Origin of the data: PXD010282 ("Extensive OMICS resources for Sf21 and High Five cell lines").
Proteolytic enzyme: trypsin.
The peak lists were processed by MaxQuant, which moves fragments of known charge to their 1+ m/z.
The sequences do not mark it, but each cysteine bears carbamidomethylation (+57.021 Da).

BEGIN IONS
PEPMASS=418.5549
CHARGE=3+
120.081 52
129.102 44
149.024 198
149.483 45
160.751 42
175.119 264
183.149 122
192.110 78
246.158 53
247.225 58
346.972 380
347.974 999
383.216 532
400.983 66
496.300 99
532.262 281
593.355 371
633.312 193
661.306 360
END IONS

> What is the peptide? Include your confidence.
RNFNEPIHAR [0.99]

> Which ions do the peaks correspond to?
175.12 (y1); 246.16 (y2); 383.22 (y3); 192.11 (y3 2+); 496.30 (y4); 593.36 (y5); 532.26 (b4); 661.31 (b5); 633.31 (a5); 120.08 (imm F)

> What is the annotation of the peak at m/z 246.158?
For m/z 246.158, the assignment is y2: the last 2 residues (AR), charge 1+.

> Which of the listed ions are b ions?
b4 and b5.

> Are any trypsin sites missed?
1 altogether: after R1.

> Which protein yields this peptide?
NADH dehydrogenase [ubiquinone] 1 beta subcomplex subunit 8, mitochondrial (LOC118262902, A0A2H1W0K5, Spodoptera frugiperda), residues 98 to 107 (not unique: other genes encoding it, 1).